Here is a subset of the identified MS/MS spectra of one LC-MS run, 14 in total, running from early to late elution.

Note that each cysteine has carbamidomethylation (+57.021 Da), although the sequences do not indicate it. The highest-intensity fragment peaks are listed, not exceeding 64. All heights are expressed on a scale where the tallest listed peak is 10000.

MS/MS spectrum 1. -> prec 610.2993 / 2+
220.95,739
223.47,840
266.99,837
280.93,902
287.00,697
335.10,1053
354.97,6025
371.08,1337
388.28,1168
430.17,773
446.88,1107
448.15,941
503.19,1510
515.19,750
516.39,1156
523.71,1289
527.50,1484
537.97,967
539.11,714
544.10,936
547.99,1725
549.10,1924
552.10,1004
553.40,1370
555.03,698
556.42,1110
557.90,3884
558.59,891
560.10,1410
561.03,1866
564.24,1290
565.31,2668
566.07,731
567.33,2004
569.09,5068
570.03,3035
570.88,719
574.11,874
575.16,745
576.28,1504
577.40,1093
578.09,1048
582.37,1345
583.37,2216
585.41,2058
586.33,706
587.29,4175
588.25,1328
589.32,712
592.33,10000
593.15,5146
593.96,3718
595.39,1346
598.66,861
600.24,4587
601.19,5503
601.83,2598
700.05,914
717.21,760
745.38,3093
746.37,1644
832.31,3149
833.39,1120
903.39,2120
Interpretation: STGAASGANPATSK
Confidence: 90%
Molecular formula: C48H82N16O21
Error: +0.0 ppm
Order taken from the database: S1-T2, G3-A4, G7-N9, P10-A11, T12-K14
Fragment matches:
- 601.19: precursor-H2O++
- 832.31: y9
- 745.38: y8
- 903.39: y10
- 746.37: y8 13C
- 503.19: y5
- 388.28: b5 or y4-H2O
- 516.39: y12++
- 833.39: y9 13C
- 335.10: y3
- 717.21: b9
- 515.19: b7-NH3

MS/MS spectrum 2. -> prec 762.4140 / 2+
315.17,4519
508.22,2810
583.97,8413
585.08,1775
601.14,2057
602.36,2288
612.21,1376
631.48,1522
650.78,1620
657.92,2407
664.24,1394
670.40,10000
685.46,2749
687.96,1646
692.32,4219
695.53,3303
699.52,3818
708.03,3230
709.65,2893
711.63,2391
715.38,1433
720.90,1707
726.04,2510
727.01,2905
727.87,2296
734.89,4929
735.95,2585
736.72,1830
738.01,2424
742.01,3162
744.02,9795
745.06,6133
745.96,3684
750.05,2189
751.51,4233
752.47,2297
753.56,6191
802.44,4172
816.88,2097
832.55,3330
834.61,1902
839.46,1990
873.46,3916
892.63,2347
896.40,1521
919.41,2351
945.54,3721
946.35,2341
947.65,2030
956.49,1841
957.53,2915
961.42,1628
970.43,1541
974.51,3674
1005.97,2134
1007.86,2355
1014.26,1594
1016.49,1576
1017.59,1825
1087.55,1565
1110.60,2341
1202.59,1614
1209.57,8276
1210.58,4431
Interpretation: LAHDAALFGDVVPAK
Confidence: 99%
Molecular formula: C70H110N18O20
Error: -0.6 ppm
Order taken from the database: L1-A2, D10-V11, P13-K15
Fragment matches:
- 670.40: y13++
- 1209.57: b12
- 753.56: precursor-H2O++
- 315.17: y3
- 1210.58: b12 13C
- 692.32: b7
- 945.54: y9
- 832.55: y8
- 508.22: b5
- 685.46: y7
- 946.35: y9 13C
- 1110.60: b11
- 839.46: b8
- 1202.59: y12
- 1016.49: y10
- 1087.55: y11
- 896.40: b9

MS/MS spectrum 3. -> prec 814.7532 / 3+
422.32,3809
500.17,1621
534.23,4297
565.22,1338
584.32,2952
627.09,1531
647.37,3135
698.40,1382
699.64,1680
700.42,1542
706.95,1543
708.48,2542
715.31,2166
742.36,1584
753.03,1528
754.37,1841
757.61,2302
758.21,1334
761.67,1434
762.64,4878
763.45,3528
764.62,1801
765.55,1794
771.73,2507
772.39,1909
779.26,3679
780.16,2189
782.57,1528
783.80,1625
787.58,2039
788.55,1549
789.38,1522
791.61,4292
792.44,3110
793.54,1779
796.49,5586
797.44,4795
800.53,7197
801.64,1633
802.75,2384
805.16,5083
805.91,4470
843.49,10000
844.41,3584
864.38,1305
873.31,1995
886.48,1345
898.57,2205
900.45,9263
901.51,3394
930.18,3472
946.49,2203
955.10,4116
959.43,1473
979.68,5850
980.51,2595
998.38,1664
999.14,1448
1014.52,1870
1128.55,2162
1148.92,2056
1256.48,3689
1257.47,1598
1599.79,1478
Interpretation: ASNLVVNSGTANDADLGPVISTQAK
Confidence: 90%
Molecular formula: C102H172N30O39
Error: -0.8 ppm
Order taken from the database: A1-V5, S8-A11, N12-L16, P18-V19, T22-A24
Fragment matches:
- 843.49: y8
- 900.45: y9
- 800.53: b17++
- 979.68: y20++
- 534.23: y5
- 791.61: b17-H2O++
- 955.10: b20++
- 422.32: y8++
- 844.41: y8 13C
- 930.18: y19++
- 901.51: y9 13C
- 647.37: y6
- 584.32: b6
- 771.73: b16++
- 898.57: b19++
- 715.31: b15++ or y14++
- 1128.55: b12 or y11
- 1148.92: b24++
- 873.31: y18++
- 1014.52: b11
- 998.38: b21++
- 1599.79: b17
- 698.40: b7
- 565.22: b12++ or y11++

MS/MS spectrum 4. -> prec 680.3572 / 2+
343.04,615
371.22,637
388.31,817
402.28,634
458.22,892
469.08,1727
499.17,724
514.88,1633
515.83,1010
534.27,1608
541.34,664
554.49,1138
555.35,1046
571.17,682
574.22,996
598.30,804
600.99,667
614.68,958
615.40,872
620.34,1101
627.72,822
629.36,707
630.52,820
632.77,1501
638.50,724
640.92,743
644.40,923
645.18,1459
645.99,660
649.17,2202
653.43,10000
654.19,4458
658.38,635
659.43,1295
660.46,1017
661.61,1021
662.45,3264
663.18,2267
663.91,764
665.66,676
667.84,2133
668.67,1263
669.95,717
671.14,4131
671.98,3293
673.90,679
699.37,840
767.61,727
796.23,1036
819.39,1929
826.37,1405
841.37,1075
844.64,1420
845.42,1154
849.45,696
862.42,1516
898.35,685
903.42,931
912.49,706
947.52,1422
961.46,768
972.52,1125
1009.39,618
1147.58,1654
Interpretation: MPALQGLDYPVR
Confidence: 99%
Molecular formula: C61H98N16O17S
Error: -1.3 ppm
Order taken from the database: M1-L4, P10-R12
Fragment matches:
- 671.14: precursor-H2O++
- 649.17: y5
- 819.39: y7
- 534.27: y4
- 947.52: y8
- 826.37: b8
- 598.30: b6
- 961.46: a9
- 541.34: b5
- 371.22: y3

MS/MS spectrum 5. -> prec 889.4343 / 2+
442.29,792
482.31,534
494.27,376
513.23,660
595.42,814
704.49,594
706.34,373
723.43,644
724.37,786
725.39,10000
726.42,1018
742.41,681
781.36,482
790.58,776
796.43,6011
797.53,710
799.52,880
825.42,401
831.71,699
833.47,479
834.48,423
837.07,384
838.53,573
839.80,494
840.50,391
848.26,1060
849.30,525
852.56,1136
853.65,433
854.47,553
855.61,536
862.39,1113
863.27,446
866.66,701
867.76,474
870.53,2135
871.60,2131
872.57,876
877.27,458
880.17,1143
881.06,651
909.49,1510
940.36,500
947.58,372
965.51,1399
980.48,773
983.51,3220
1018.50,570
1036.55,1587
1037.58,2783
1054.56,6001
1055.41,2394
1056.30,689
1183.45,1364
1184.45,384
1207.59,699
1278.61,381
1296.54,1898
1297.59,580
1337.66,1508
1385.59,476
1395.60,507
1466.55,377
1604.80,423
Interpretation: VVLAVLQDDSDETSMR
Confidence: 99%
Molecular formula: C73H124N20O29S
Error: -1.3 ppm
Order taken from the database: S10-E12, S14-R16
Fragment matches:
- 1296.54: y11
- 1183.45: y10
- 880.17: precursor-H2O++
- 595.42: b6
- 790.58: y14++
- 723.43: b7
- 1297.59: y11 13C
- 838.53: b8
- 482.31: b5
- 1395.60: y12
- 940.36: y8
- 1385.59: b13
- 825.42: y7
- 1184.45: y10 13C
- 1278.61: y11-H2O
- 1466.55: y13
- 494.27: y4
- 706.34: b7-NH3

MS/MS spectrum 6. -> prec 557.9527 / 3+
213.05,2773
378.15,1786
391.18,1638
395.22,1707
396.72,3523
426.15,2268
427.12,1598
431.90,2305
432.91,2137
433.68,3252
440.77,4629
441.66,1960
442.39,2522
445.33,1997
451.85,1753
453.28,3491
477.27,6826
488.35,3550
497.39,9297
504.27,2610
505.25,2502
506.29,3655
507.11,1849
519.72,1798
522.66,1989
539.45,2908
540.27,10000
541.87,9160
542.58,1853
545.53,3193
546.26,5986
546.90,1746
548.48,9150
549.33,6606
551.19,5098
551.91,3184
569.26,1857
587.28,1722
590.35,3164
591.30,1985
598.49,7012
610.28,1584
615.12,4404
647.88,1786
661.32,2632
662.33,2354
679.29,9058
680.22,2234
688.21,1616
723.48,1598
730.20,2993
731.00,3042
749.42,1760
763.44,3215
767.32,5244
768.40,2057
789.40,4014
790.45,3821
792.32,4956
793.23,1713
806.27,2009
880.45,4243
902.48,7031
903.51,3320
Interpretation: EDQAPLILIQDSDSK
Confidence: 90%
Molecular formula: C71H118N18O28
Error: -0.0 ppm
Order taken from the database: E1-A4, P5-I7, D11-S14
Fragment matches:
- 497.39: b9++
- 679.29: y6
- 767.32: b7
- 551.19: y5
- 792.32: y7
- 440.77: b8++
- 615.12: y11++
- 880.45: b8
- 488.35: b9-H2O++
- 396.72: y7++
- 453.28: y8++
- 763.44: b14++
- 551.91: precursor-H2O+++
- 431.90: b8-H2O++
- 426.15: b4-H2O
- 680.22: y6 13C
- 768.40: b7 13C
- 793.23: y7 13C

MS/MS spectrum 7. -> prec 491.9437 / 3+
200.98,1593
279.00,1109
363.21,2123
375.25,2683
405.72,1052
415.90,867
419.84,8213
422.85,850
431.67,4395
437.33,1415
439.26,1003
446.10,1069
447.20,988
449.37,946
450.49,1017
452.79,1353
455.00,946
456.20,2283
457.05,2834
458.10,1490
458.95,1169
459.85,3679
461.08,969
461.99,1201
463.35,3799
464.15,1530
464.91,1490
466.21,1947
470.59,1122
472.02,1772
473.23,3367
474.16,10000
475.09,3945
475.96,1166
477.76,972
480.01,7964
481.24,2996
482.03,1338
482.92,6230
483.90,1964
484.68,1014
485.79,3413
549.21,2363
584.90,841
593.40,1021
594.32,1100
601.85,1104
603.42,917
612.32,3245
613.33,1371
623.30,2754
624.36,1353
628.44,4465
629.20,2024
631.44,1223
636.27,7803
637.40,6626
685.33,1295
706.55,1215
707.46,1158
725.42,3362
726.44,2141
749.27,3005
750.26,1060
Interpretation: TVLQGILLSSEGEK
Confidence: 90%
Molecular formula: C64H112N16O23
Error: +0.4 ppm
Order taken from the database: T1-I6, S10-K14
Fragment matches:
- 419.84: b8++
- 636.27: y6
- 431.67: y8++
- 463.35: b9++
- 725.42: b7
- 612.32: b6
- 749.27: y7
- 375.25: y7++
- 549.21: y5
- 363.21: b7++
- 613.33: b6 13C
- 594.32: b6-H2O
- 750.26: y7 13C

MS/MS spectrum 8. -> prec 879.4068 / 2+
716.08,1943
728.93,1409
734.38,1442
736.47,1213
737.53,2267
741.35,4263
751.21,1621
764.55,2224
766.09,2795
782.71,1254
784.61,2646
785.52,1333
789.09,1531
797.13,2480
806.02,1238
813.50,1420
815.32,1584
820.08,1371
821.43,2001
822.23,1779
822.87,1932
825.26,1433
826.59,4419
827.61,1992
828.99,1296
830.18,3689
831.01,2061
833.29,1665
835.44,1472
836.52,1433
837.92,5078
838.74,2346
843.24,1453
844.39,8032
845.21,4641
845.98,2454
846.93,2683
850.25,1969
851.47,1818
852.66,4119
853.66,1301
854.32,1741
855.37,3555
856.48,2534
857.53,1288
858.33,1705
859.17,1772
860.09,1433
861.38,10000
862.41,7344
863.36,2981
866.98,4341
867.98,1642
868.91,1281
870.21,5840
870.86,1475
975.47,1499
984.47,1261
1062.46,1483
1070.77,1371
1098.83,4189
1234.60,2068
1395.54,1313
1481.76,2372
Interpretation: IYSCGDSIQDMLVEK
Confidence: 99%
Molecular formula: C74H120N18O27S2
Error: -1.2 ppm
Order taken from the database: S3-C4, G5-D6, D10-K15
Fragment matches:
- 862.41: y7
- 870.21: precursor-H2O++
- 741.35: y13++
- 863.36: y7 13C
- 1481.76: y13
- 1234.60: y11
- 822.87: y14++
- 975.47: y8
- 1062.46: y9
- 734.38: y6

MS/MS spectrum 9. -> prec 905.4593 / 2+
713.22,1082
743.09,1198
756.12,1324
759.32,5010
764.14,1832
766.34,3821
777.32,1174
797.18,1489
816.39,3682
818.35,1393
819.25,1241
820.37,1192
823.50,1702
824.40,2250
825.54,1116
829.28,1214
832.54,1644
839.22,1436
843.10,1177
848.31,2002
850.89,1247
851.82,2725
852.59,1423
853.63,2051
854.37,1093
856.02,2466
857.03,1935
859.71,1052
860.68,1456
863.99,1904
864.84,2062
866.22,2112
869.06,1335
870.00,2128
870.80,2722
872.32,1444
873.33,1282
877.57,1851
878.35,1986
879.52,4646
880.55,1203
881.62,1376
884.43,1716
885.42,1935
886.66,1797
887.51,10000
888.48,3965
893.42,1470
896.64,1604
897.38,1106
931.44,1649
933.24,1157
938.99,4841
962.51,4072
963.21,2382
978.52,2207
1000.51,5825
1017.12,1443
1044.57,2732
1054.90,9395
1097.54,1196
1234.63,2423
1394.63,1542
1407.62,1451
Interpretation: SSQLCGQAVISYLQQK
Confidence: 90%
Molecular formula: C77H128N22O26S
Error: -2.8 ppm
Order taken from the database: Q3-L4, G6-A8, S11-L13, Q14-K16
Fragment matches:
- 879.52: y7
- 766.34: y6
- 1044.57: b10
- 1234.63: y11
- 978.52: y8
- 931.44: b9
- 896.64: precursor-H2O++
- 1394.63: y12
- 1407.62: b13
- 818.35: y14++
- 880.55: y7 13C

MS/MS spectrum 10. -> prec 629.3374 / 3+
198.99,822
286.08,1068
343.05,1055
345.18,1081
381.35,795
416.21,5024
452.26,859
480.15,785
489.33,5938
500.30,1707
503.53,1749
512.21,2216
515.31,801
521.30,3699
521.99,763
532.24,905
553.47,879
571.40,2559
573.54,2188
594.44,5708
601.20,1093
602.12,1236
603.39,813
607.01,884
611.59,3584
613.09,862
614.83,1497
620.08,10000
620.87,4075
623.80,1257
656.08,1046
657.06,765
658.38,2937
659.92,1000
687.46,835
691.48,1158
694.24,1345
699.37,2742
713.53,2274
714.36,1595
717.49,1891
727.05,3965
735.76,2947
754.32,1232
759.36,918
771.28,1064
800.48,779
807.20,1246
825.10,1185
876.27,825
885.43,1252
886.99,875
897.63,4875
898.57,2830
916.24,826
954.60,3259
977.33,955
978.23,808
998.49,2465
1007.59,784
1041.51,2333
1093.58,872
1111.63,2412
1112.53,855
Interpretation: ALSEVAGAPLPYDSVAAVR
Confidence: 99%
Molecular formula: C84H136N22O27
Error: -2.2 ppm
Order taken from the database: A1-V5, G7-A8, P9-L10, P11-Y12, D13-S14, V18-R19
Fragment matches:
- 489.33: y9++
- 594.44: y11++
- 416.21: y4
- 727.05: b15-H2O++
- 735.76: b15++
- 658.38: y13++
- 699.37: b8
- 571.40: b6
- 717.49: y7
- 500.30: b5
- 694.24: y14++
- 807.20: b17++
- 345.18: y3
- 771.28: b16++
- 977.33: y9
- 515.31: y5
- 480.15: y9-H2O++

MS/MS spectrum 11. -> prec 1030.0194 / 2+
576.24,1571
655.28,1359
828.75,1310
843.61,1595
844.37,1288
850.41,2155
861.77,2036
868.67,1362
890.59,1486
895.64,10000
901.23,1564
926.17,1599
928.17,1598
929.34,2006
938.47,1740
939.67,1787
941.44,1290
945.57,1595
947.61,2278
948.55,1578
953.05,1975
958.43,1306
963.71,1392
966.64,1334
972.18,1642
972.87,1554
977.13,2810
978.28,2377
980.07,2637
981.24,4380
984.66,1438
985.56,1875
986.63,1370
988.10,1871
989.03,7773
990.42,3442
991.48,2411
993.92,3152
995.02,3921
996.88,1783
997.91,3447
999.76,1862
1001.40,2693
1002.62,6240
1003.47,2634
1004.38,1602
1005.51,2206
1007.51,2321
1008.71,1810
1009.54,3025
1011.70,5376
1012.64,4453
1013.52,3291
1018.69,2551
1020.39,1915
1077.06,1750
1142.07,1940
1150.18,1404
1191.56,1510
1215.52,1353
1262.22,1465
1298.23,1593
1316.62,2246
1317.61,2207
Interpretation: GVLPNYVTYNALVQGYCK
Confidence: 90%
Molecular formula: C94H143N23O27S
Error: -0.1 ppm
Order taken from the database: G1-L3, P4-V7, A11-V13, Q14-K18
Fragment matches:
- 895.64: y15++
- 1007.51: b9
- 1316.62: y11
- 1317.61: y11 13C
- 850.41: y7-NH3
- 1008.71: b9 13C
- 938.47: y8
- 655.28: y5
- 1215.52: y10

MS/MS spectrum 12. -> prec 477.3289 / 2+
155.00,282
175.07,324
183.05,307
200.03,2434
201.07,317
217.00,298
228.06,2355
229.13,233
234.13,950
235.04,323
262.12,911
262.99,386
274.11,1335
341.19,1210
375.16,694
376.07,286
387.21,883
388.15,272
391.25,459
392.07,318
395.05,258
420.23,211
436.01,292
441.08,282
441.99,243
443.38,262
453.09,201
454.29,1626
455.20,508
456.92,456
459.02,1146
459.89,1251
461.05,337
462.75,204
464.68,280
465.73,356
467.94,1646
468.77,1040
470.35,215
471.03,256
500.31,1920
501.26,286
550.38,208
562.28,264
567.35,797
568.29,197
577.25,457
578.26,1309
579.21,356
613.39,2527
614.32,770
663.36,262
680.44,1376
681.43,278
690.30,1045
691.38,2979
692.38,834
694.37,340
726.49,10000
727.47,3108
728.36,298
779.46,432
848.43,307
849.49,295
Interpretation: NILLLLVR
Confidence: 99%
Molecular formula: C45H84N12O10
Error: -0.1 ppm
Order taken from the database: none
Fragment matches:
- 726.49: y6
- 727.47: y6 13C
- 613.39: y5
- 200.03: a2
- 228.06: b2
- 500.31: y4
- 454.29: b4
- 680.44: b6
- 274.11: y2
- 341.19: b3
- 387.21: y3
- 567.35: b5
- 614.32: y5 13C
- 455.20: b4 13C
- 779.46: b7
- 175.07: y1
- 501.26: y4 13C
- 681.43: b6 13C
- 388.15: y3 13C
- 663.36: b6-NH3
- 420.23: y7++
- 550.38: b5-NH3
- 568.29: b5 13C

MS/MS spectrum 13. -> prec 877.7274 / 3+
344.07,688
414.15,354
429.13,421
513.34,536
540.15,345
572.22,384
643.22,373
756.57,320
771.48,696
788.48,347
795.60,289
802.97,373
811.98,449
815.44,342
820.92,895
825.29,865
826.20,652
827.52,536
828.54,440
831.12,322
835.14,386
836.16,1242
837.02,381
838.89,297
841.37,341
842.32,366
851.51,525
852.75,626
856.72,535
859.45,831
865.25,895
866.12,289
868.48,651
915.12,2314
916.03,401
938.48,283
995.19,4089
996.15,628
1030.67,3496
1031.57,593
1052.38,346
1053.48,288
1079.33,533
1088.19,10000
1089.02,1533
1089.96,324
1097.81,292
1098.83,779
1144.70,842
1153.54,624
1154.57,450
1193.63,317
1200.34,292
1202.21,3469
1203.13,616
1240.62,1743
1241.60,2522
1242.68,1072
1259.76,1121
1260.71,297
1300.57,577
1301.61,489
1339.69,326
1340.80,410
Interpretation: LDDIDACSAECEVHIAQEWLEK
Confidence: 99%
Molecular formula: C111H171N29O41S2
Error: -0.9 ppm
Order taken from the database: S8-A9, C11-V13, H14-I15, A16-K22
Fragment matches:
- 1088.19: y18++
- 995.19: y16++
- 1030.67: y17++
- 1202.21: y20++
- 915.12: y15++
- 836.16: y13++
- 1259.76: y21++
- 865.25: b15++
- 1144.70: y19++
- 771.48: y12++
- 344.07: b3
- 1153.54: y9
- 1154.57: y9 13C
- 572.22: b5
- 643.22: b6
- 815.44: y6-NH3

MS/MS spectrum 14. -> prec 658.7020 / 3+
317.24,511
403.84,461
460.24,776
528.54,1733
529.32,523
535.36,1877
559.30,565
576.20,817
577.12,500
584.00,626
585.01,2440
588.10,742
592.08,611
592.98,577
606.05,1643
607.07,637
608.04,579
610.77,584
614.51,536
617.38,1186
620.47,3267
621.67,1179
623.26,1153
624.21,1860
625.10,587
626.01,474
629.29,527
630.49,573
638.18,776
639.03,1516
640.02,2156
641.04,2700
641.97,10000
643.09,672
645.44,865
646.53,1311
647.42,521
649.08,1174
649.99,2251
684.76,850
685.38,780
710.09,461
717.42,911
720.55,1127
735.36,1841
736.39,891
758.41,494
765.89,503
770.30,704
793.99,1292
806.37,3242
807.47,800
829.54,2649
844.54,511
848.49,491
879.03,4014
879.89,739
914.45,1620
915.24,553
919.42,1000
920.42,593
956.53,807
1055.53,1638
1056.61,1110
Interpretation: IGGTVLEATNVLAEAFAVAK
Confidence: 90%
Molecular formula: C89H148N22O28
Error: +0.4 ppm
Order taken from the database: I1-A8, T9-N10
Fragment matches:
- 879.03: b18++
- 620.47: b13++
- 806.37: y8
- 829.54: b17++
- 585.01: b12++
- 535.36: y5
- 735.36: y7
- 528.54: b11++
- 1055.53: b11
- 914.45: b19++
- 793.99: b16++
- 617.38: y12++
- 720.55: b15++
- 1056.61: b11 13C
- 919.42: y9
- 717.42: y14++ or y7-H2O
- 736.39: y7 13C
- 684.76: b14++
- 956.53: b10
- 807.47: y8 13C
- 460.24: y9++
- 920.42: y9 13C
- 317.24: y3

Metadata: The digesting enzyme was trypsin. Fragmentation type: CID. MS2 resolution: low (0.5 m/z tolerance).